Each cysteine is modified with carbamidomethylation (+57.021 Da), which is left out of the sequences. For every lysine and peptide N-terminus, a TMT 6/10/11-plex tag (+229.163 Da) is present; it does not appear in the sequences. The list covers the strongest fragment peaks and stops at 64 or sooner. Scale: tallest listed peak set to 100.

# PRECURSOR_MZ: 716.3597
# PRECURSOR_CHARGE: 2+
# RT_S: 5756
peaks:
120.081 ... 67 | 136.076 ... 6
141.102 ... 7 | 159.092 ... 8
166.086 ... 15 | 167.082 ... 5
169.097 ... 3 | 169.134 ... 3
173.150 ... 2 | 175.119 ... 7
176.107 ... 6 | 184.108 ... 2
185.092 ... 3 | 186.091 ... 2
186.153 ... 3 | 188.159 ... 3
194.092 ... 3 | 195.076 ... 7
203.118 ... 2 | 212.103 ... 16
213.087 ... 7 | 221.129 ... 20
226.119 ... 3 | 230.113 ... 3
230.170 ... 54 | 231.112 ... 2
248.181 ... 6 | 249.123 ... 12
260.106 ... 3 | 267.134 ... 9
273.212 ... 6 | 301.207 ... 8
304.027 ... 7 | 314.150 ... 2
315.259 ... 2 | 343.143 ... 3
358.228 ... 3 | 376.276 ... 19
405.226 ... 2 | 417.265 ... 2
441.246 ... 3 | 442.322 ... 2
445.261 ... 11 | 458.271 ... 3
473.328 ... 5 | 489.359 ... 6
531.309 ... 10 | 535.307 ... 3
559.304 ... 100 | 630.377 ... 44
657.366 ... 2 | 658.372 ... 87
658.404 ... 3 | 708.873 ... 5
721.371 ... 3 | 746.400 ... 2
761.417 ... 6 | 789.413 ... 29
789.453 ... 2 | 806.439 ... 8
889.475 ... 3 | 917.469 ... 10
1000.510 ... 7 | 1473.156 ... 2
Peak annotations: 166.086 is y1 +F | 267.134 is y2 +T | 301.207 is b1 +A | 358.228 is b2 +G | 445.261 is b3 +S | 559.304 is b4 +N | 658.372 is b5 +V | 789.413 is b6 +M | 917.469 is b7 +Q | 249.123 is y2-H2O | 1000.510 is b8-H2O | 273.212 is a1 | 417.265 is a3 | 531.309 is a4 | 630.377 is a5 | 761.417 is a6 | 889.475 is a7 | 212.103 is QT-H2O internal | 230.113 is QT internal | 260.106 is MQ internal | 120.081 is imm F | 230.170 is tag ion
Suggested sequence: AGSNVMQTFTF (very strong, 99%)
Calculated mass: 1430.7067 Da
Precursor mass error: -1.3 ppm
Explained intensity: 72%
Bonds covered: 9 of 10
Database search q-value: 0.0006
Termini: one end was not made by the enzyme

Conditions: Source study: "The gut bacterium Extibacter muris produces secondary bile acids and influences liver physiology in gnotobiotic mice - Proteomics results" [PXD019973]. Sample organism: Mus musculus. Recorded for this sample: material: liver. Proteolysis was carried out with trypsin. MS instrument: Q Exactive HF.